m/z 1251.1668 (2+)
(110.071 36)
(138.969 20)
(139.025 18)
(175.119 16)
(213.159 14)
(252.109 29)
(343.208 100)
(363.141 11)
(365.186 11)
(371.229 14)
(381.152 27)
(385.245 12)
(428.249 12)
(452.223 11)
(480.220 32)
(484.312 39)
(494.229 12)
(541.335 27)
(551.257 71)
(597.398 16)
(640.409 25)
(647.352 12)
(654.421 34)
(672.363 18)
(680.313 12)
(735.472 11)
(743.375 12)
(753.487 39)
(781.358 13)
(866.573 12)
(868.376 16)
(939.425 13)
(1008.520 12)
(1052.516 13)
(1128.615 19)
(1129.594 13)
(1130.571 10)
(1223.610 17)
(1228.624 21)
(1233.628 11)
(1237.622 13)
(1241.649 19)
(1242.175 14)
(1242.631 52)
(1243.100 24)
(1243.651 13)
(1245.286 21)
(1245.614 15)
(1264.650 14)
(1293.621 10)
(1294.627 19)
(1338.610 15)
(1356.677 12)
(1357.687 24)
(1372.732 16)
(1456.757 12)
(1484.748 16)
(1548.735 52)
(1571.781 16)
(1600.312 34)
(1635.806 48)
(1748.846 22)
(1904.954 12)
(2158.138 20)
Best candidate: IVITGIGVISPLGNDLASTWEAM(ox)K (confidence 99%)
Mods: oxidation on M23 | Monoisotopic mass: 2500.3247 Da | Error: -2.3 ppm | Share of listed intensity explained: 31% | Backbone bonds with an ion: 15 of 23 | Precursor neutral mass: 2500.319 Da
Labelled peaks: 213.159 -> b2, 365.186 -> y3, 371.229 -> VITG internal, 385.245 -> ITGI internal, 484.312 -> b5, 494.229 -> y4, 597.398 -> b6, 654.421 -> b7, 680.313 -> y5, 735.472 -> b8-H2O, 753.487 -> b8, 781.358 -> y6, 866.573 -> b9, 868.376 -> y7, 939.425 -> y8, 1052.516 -> y9, 1242.175 -> p-H2O++, 1338.610 -> y12, 1484.748 -> y14-CH4SO, 1548.735 -> y14, 1571.781 -> y15-CH4SO, 1748.846 -> y16, 1904.954 -> y18
Likely co-fragmented peptide: HNEVAPGQFEIAPIFESQNLAVDHNMLVMEVLR [z=3] - 175.119 -> y1, 252.109 -> b2, 381.152 -> b3, 480.220 -> b4, 551.257 -> b5, 647.352 -> y5, 1241.649 -> y10, 1293.621 -> b12, 1356.677 -> y11

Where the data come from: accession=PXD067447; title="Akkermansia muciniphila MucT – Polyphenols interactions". The analysed material came from Akkermansia muciniphila ATCC BAA-835. Protein cleavage by trypsin. Spectra from Orbitrap Exploris 480, fragmentation method HCD.